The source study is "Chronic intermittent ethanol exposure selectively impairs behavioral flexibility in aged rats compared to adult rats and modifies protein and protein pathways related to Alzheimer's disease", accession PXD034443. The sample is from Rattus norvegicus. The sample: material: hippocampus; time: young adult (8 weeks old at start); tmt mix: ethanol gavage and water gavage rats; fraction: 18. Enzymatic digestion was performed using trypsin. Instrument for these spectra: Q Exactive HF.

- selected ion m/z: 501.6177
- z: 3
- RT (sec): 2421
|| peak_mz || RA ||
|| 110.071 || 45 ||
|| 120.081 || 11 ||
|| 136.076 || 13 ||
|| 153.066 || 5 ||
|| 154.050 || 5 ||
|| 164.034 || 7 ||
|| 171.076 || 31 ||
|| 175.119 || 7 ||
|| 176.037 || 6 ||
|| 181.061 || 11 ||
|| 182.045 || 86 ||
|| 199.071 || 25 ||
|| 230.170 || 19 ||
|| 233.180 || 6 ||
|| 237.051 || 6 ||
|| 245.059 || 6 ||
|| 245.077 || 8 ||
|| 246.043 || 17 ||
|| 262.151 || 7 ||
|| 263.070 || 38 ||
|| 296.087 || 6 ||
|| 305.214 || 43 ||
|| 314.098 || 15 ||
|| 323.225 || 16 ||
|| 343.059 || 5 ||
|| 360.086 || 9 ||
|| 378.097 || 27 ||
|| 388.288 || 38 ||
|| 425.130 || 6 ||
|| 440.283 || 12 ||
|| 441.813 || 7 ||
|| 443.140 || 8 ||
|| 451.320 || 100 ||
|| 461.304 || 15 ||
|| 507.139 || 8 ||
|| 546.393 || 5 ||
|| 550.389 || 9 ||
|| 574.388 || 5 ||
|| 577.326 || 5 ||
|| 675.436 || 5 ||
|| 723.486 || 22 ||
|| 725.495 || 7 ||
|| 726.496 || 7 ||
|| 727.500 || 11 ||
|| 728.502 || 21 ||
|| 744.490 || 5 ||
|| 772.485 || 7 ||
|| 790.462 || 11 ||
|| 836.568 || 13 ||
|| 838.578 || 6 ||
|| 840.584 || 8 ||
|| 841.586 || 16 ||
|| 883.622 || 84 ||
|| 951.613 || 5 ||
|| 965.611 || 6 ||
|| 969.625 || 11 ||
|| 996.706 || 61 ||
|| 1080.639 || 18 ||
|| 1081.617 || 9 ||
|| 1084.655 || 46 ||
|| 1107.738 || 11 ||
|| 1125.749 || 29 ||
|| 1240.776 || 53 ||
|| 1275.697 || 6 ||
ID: DM[+15.9949]DELK[+304.2071]K[+304.2071]
Match confidence: very strong, 98%
Elemental formula: C52[13C]14H113N11[15N]4O21S | Mass error: +0.4 ppm | Bonds covered: 5 of 6 | Protein: Sodium/potassium-transporting ATPase subunit alpha-1 (Atp1a1, P06685) | Location: 31-37 | Observed mass: 1501.831 Da | Residues whose order the peaks leave open: D1-M2
Fragment matches: 451.320 (y1), 883.622 (y2), 996.706 (y3), 1125.749 (y4), 1240.776 (y5), 263.070 (b2), 378.097 (b3), 507.139 (b4), 1107.738 (y4-H2O), 199.071 (b2-CH4SO), 245.059 (b2-H2O), 314.098 (b3-CH4SO), 360.086 (b3-H2O), 443.140 (b4-CH4SO), 675.436 (internal ELK[+304.2071]), 790.462 (internal DELK[+304.2071]), 305.214 (tag ion)